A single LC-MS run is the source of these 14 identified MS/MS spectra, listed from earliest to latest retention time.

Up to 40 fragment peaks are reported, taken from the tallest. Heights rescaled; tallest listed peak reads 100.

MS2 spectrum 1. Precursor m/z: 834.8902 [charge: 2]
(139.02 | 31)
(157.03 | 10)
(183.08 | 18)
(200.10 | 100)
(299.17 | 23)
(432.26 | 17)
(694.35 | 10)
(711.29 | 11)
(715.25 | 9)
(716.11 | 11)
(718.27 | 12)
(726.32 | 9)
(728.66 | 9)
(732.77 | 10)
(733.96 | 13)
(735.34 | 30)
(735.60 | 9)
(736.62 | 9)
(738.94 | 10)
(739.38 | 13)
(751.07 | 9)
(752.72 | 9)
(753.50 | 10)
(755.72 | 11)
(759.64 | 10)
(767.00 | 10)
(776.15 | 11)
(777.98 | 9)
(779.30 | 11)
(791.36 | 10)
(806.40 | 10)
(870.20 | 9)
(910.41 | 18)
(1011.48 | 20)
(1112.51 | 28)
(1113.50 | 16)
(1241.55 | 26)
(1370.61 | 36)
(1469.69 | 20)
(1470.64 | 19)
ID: AQVEETTSEFDREK (99%)
Error: +1.2 ppm | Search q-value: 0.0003 | Species: Bacillus subtilis
Fragment assignments:
183.08 → b2-NH3
200.10 → b2
299.17 → b3
432.26 → y3
694.35 → y5
735.34 → y12 2+
1011.48 → y8
1112.51 → y9
1241.55 → y10
1370.61 → y11
1469.69 → y12

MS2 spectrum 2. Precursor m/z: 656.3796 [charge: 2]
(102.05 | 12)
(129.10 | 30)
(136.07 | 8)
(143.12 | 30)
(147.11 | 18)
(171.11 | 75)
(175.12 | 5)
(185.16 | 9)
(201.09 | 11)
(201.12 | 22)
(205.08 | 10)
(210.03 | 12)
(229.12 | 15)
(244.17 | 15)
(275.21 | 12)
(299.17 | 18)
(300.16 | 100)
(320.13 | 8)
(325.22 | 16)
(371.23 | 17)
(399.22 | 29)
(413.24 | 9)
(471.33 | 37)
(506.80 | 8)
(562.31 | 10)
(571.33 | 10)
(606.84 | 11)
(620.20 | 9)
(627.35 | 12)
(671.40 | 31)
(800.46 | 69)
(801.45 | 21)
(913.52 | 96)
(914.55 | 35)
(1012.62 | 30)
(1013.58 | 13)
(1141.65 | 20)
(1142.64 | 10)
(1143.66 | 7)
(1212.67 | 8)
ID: VAEVIEAEPVKK (99%)
Error: +0.1 ppm | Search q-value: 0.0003 | Species: Bacillus subtilis
Fragment assignments:
102.05 → imm. E
129.10 → y1-H2O
143.12 → a2
147.11 → y1
171.11 → b2
201.09 → int AE
201.12 → int EV-CO
229.12 → int EV
275.21 → y2
300.16 → b3
325.22 → int PVK
371.23 → a4
399.22 → b4
413.24 → int AEVI
471.33 → y4
506.80 → y9 2+
562.31 → y10-H2O 2+
571.33 → y10 2+
606.84 → y11 2+
671.40 → y6
800.46 → y7
913.52 → y8
1012.62 → y9
1141.65 → y10
1212.67 → y11

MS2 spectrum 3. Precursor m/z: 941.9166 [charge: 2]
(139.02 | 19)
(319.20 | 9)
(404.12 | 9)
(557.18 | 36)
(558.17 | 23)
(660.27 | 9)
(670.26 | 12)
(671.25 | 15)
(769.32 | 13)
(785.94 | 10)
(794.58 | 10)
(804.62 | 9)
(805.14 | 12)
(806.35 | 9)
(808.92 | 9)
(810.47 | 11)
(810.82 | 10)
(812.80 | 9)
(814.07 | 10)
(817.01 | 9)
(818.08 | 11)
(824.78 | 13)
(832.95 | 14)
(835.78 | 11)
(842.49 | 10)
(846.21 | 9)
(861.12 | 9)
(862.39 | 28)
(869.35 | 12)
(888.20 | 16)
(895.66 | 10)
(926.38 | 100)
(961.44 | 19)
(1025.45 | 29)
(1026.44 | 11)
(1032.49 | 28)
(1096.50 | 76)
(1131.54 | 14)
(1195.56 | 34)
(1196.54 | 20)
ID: ENC(cam)NGLVAVGGGSSM(ox)DTAK (90%)
Error: -0.5 ppm | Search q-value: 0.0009 | Species: Bacillus subtilis
Fragment assignments:
319.20 → y3
404.12 → b3
557.18 → b5-H2O
558.17 → b5-NH3
670.26 → b6-H2O
671.25 → b6-NH3
769.32 → b7-H2O
862.39 → y10-CH4SO
869.35 → y9
926.38 → y10
1025.45 → y11
1032.49 → y12-CH4SO
1096.50 → y12
1195.56 → y13

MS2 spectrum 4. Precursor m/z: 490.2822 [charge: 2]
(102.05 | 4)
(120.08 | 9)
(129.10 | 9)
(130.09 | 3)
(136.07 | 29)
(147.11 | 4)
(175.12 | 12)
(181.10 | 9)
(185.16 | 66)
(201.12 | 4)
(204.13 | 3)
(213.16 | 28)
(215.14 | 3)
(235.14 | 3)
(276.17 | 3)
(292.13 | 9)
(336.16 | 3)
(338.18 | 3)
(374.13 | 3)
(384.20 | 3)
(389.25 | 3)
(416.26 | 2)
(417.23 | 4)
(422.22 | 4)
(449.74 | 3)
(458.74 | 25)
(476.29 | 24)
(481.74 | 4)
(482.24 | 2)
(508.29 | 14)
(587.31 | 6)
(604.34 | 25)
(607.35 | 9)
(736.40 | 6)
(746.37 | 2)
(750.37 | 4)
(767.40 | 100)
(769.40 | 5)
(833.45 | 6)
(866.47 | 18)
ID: IVYQSLTR (99%)
Error: +0.0 ppm | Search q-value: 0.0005 | Species: Bacillus subtilis
Fragment assignments:
136.07 → imm. Y
175.12 → y1
185.16 → a2
201.12 → int SL
213.16 → b2
215.14 → int LT
276.17 → y2
292.13 → int YQ
384.20 → y6 2+
389.25 → y3
476.29 → y4
587.31 → y5-NH3
604.34 → y5
750.37 → y6-NH3
767.40 → y6
866.47 → y7

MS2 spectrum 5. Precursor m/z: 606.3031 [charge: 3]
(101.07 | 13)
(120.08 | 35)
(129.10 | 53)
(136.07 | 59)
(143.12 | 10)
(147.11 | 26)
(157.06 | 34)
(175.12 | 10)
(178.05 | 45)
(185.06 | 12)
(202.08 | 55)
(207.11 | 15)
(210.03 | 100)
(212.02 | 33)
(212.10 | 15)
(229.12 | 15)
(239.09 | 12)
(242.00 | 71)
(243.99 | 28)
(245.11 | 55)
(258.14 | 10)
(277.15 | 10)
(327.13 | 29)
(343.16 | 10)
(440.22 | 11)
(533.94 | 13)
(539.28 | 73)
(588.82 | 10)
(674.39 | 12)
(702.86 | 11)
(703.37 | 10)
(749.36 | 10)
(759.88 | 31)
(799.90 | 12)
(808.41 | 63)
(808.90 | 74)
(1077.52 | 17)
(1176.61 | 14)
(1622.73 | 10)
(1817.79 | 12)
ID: SNPNDLVTNIDKETEK (90%)
Error: +1.3 ppm | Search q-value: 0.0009 | Species: Bacillus subtilis
Fragment assignments:
129.10 → y1-H2O
147.11 → y1
185.06 → b2-NH3
202.08 → b2
245.11 → y4-NH3 2+
258.14 → y2-H2O
327.13 → int PND
343.16 → int NDL
539.28 → y9 2+
588.82 → y10 2+
702.86 → y12 2+
749.36 → y6
759.88 → y13 2+
799.90 → y14-NH3 2+
808.41 → y14 2+
808.90 → y14 2+ 13C
1077.52 → y9
1176.61 → y10

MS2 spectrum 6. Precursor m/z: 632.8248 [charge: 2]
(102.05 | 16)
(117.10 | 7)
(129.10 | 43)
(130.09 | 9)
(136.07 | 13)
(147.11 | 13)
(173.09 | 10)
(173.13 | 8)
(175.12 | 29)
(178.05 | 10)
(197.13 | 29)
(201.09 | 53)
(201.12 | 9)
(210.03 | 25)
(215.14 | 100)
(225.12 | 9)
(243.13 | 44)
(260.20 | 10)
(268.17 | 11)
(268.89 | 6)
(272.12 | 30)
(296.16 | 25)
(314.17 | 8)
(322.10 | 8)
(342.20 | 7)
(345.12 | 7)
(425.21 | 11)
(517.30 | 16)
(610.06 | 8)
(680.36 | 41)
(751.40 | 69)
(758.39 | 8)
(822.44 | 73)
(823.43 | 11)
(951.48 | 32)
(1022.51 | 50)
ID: ELAEAAYEQLK (99%)
Error: +0.3 ppm | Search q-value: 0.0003 | Species: Bacillus subtilis
Fragment assignments:
102.05 → a1
129.10 → y1-H2O
130.09 → y1-NH3
136.07 → imm. Y
147.11 → y1
173.09 → int AE-CO
201.09 → int AE
215.14 → a2
225.12 → b2-H2O
243.13 → b2
260.20 → y2
272.12 → int AEA
296.16 → b3-H2O
314.17 → b3
425.21 → b4-H2O
517.30 → y4
680.36 → y5
751.40 → y6
822.44 → y7
951.48 → y8
1022.51 → y9

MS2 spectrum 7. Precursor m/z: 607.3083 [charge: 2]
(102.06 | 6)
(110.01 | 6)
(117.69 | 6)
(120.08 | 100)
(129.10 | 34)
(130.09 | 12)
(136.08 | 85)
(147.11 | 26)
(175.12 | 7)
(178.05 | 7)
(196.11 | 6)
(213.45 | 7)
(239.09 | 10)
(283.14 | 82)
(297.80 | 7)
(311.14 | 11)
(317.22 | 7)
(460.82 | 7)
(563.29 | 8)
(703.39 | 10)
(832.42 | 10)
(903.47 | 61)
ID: FYAEASIDVAK (90%)
Error: -0.5 ppm | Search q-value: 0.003 | Species: Bacillus subtilis
Fragment assignments:
102.06 → imm. E
120.08 → imm. F
129.10 → y1-H2O
130.09 → y1-NH3
136.08 → imm. Y
147.11 → y1
283.14 → a2
311.14 → b2
317.22 → y3
703.39 → y7
832.42 → y8
903.47 → y9

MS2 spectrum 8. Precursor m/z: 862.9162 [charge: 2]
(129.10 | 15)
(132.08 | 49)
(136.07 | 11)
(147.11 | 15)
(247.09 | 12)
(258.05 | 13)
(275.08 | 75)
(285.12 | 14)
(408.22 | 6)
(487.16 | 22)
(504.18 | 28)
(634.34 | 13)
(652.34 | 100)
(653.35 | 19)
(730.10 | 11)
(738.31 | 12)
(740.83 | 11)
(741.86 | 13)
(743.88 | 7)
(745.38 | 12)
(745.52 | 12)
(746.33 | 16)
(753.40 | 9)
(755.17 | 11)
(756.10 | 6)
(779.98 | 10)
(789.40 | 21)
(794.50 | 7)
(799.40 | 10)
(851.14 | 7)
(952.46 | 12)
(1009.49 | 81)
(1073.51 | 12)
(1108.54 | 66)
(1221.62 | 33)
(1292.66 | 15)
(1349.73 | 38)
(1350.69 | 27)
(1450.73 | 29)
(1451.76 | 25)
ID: NC(cam)TGAIVGYHPFGGFK (99%)
Error: +2.2 ppm | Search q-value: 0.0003 | Species: Bacillus subtilis
Fragment assignments:
129.10 → y1-H2O
136.07 → imm. Y
147.11 → y1
247.09 → a2
258.05 → b2-NH3
275.08 → b2
408.22 → y4
487.16 → b5-NH3
504.18 → b5
652.34 → y6
789.40 → y7
952.46 → y8
1009.49 → y9
1108.54 → y10
1221.62 → y11
1292.66 → y12
1450.73 → y14

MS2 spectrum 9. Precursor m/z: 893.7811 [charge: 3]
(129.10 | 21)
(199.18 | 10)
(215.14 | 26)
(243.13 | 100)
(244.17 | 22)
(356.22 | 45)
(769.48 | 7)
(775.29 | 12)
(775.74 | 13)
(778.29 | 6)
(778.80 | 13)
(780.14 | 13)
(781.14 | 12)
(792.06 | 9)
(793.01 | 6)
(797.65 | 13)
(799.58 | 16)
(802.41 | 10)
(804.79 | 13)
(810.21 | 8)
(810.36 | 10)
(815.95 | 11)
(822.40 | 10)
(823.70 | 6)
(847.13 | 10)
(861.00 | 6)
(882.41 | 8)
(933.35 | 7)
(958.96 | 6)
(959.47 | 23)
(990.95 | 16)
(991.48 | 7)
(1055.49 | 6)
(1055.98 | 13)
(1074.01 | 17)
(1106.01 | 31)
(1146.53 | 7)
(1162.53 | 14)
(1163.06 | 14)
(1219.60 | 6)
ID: LELLTEEQFNEM(ox)VKPEDM(ox)VKPK (90%)
Error: +1.2 ppm | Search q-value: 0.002 | Species: Bacillus subtilis
Fragment assignments:
129.10 → y1-H2O
215.14 → a2
243.13 → b2
244.17 → y2
356.22 → b3
958.96 → y16-CH4SO 2+
959.47 → y8
990.95 → y16 2+
1055.49 → y17 2+
1074.01 → y18-CH4SO 2+
1106.01 → y18 2+
1162.53 → y19 2+

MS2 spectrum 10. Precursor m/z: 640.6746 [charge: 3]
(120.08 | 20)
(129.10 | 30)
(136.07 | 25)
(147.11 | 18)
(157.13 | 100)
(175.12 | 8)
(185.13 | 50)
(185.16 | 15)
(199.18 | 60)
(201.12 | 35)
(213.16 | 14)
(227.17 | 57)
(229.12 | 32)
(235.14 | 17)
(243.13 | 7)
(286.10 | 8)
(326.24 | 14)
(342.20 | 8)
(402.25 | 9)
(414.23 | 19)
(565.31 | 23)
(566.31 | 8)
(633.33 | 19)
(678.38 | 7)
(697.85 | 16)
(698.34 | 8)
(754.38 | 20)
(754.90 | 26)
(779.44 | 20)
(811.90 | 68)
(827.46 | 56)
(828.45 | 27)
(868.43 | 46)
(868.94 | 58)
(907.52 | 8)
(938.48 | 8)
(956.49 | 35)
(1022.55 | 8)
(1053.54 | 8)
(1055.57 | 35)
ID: ALIDIENEDKTLYVQR (99%)
Error: +1.0 ppm | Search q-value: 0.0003 | Species: Bacillus subtilis
Fragment assignments:
136.07 → imm. Y
157.13 → a2
175.12 → y1
185.13 → b2
199.18 → int LI-CO
201.12 → int ID-CO
227.17 → int LI
229.12 → int ID
243.13 → int IE
342.20 → int LID
402.25 → y3
565.31 → y4
633.33 → y10 2+
678.38 → y5
697.85 → y11 2+
754.38 → y12 2+
779.44 → y6
811.90 → y13 2+
868.43 → y14 2+
868.94 → y14 2+ 13C
907.52 → y7
1022.55 → y8

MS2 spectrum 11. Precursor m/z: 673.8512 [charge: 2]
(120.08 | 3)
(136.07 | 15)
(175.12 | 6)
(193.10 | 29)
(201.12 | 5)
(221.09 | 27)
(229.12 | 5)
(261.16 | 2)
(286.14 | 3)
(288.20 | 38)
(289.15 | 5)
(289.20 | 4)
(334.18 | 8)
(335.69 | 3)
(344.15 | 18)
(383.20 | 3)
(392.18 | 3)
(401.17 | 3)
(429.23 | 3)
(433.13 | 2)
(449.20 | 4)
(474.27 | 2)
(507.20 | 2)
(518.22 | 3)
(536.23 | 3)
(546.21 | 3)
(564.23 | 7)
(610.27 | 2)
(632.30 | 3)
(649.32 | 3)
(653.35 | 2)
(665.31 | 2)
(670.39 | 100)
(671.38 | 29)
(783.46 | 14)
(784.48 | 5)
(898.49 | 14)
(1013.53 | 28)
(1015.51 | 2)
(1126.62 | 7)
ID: GYLDDIPVADIR (99%)
Error: +0.0 ppm | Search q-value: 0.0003 | Species: Bacillus subtilis
Fragment assignments:
136.07 → imm. Y
175.12 → y1
193.10 → a2
201.12 → int LD-CO
221.09 → b2
229.12 → int LD
286.14 → int VAD
288.20 → y2
334.18 → b3
335.69 → y6 2+
344.15 → int LDD
383.20 → int PVAD
392.18 → int YLD
449.20 → b4
474.27 → y4
546.21 → b5-H2O
564.23 → b5
653.35 → y6-NH3
670.39 → y6
783.46 → y7
898.49 → y8
1013.53 → y9
1126.62 → y10

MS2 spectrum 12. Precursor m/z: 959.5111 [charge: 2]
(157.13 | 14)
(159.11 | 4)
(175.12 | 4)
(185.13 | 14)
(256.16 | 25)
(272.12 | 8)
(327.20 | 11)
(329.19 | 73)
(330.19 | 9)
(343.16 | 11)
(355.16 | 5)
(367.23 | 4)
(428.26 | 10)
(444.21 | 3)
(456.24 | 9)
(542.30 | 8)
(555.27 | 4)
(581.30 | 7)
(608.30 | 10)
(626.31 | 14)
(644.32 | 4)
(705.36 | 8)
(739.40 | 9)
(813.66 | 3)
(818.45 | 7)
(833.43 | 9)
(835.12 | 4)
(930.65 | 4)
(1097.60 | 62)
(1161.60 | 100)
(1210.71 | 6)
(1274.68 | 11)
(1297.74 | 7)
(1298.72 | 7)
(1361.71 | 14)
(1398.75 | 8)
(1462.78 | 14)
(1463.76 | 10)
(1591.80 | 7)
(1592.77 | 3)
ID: AIAAETSLPVM(ox)LYNVPGR (99%)
Error: +2.4 ppm | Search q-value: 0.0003 | Species: Bacillus subtilis
Fragment assignments:
157.13 → a2
175.12 → y1
185.13 → b2
256.16 → b3
272.12 → int AAE
327.20 → b4
329.19 → y3
428.26 → y4
456.24 → b5
542.30 → y5
581.30 → y10 2+
626.31 → b7-H2O
644.32 → b7
705.36 → y6
739.40 → b8-H2O
818.45 → y7
1097.60 → y10-CH4SO
1161.60 → y10
1274.68 → y11
1361.71 → y12
1462.78 → y13
1591.80 → y14

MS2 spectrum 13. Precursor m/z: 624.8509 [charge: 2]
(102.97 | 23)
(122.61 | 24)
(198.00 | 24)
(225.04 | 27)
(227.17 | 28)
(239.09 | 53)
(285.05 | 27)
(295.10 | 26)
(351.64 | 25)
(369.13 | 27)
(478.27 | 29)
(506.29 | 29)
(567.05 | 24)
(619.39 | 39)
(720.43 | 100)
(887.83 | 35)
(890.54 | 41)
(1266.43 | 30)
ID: ASAEGITLAFLR (90%)
Error: -0.1 ppm | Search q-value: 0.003 | Species: Bacillus subtilis
Fragment assignments:
619.39 → y5
720.43 → y6
890.54 → y8

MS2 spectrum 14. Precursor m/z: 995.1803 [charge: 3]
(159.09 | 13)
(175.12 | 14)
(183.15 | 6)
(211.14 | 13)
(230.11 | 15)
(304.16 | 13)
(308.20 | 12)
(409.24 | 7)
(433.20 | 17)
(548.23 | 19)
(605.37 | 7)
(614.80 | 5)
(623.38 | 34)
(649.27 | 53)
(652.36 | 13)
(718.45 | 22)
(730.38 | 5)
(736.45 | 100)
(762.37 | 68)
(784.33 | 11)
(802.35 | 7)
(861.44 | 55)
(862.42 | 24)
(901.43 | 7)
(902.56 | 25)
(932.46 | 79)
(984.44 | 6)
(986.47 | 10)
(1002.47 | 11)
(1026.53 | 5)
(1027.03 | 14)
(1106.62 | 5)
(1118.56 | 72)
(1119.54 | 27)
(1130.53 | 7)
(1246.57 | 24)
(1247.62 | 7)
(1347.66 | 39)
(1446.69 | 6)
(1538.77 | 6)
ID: IPPLTTIPTTAGTGSEVTQWAVITDEER (99%)
Error: +0.2 ppm | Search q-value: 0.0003 | Species: Bacillus subtilis
Fragment assignments:
159.09 → imm. W
175.12 → y1
183.15 → a2
211.14 → b2
230.11 → int TQ
304.16 → y2
308.20 → b3
433.20 → y3
548.23 → y4
605.37 → b6-H2O
614.80 → y10-H2O 2+
623.38 → b6
649.27 → y5
718.45 → b7-H2O
736.45 → b7
762.37 → y6
861.44 → y7
932.46 → y8
1118.56 → y9
1347.66 → y11
1446.69 → y12

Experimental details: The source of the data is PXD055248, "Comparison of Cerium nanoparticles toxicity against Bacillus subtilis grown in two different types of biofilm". Sample organism: Bacillus subtilis. Recorded for this sample: strain: NCIB3610. The digest was prepared with trypsin. Acquisition instrument: Q Exactive.